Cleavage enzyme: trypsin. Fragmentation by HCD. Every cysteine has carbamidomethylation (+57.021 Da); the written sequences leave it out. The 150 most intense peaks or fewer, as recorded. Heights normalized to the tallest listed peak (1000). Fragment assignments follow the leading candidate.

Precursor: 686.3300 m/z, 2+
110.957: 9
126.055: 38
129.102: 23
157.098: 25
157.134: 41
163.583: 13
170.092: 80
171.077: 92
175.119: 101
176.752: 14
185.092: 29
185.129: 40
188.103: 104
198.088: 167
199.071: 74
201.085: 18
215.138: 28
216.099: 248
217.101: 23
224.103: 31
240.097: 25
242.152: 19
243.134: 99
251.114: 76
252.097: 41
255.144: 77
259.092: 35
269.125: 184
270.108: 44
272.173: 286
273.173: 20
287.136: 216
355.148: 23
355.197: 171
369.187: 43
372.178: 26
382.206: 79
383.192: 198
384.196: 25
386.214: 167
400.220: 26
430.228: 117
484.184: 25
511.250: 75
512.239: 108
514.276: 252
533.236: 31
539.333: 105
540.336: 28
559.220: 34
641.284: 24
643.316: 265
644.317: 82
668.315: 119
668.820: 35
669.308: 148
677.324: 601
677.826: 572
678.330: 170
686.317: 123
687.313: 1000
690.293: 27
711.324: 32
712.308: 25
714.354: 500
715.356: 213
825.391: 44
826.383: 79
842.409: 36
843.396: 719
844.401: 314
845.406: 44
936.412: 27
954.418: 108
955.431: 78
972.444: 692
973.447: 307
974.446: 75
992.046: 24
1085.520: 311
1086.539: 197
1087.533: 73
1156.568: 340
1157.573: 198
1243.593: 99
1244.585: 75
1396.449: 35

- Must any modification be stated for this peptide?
  Yes. On the peptide: deamidation on Q8.

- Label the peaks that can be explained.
  * 175.119 = y1 +R
* 272.173 = y2 +P
* 386.214 = y3 +N
* 514.276 = y4 +Q
* 643.316 = y5 +Q[+0.9840]
* 714.354 = y6 +A
* 843.396 = y7 +E
* 972.444 = y8 +E
* 1085.520 = y9 +L
* 1156.568 = y10 +A
* 1243.593 = y11 +S
* 216.099 = b2 +QS
* 287.136 = b3 +A
* 400.220 = b4 +L
* 255.144 = y2-NH3
* 369.187 = y3-NH3
* 825.391 = y7-H2O
* 954.418 = y8-H2O
* 198.088 = b2-H2O
* 199.071 = b2-NH3
* 269.125 = b3-H2O
* 270.108 = b3-NH3
* 382.206 = b4-H2O
* 383.192 = b4-NH3
* 511.250 = b5-H2O
* 512.239 = b5-NH3
* 641.284 = b6-NH3
* 711.324 = b7-H2O
* 712.308 = b7-NH3
* 188.103 = a2
* 677.324 = precursor-H2O++
* 157.134 = internal-AL-CO
* 185.129 = internal-AL
* 201.085 = internal-EA
* 215.138 = internal-LE-CO
* 243.134 = internal-LE
* 259.092 = internal-EE
* 372.178 = internal-LEE
* 217.101 = b2 13C
* 273.173 = y2 13C
* 384.196 = b4-NH3 13C
* 644.317 = y5 13C
* 677.826 = precursor-H2O++ 13C
* 678.330 = precursor-H2O++ 13C2
* 715.356 = y6 13C
* 844.401 = y7 13C
* 845.406 = y7 13C2
* 973.447 = y8 13C
* 974.446 = y8 13C2
* 1157.573 = y10 13C

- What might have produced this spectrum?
  * QSALEEAQ[+0.9840]QNPR: 0.98

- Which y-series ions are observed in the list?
  y1, y2, y3, y4, y5, y6, y7, y8, y9, y10 and y11.

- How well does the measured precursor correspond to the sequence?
  We calculate m/z 686.3286, so the error is +2.1 ppm.

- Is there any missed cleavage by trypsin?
  Missed sites: 0.